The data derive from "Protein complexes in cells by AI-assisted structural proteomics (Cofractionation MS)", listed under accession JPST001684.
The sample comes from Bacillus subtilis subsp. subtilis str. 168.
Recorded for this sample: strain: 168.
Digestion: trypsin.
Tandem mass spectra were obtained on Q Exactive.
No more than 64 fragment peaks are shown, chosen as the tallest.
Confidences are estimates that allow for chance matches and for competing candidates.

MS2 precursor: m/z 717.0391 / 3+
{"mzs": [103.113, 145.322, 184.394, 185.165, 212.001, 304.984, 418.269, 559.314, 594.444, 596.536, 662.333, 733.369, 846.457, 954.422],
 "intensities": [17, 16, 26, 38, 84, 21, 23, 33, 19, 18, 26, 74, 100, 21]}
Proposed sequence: QDLSQFGDSLLVIADESLAK (60%) / something unlisted (40%)
Ion assignments:
y4+ 418.269
y6+ 662.333
y7+ 733.369
y8+ 846.457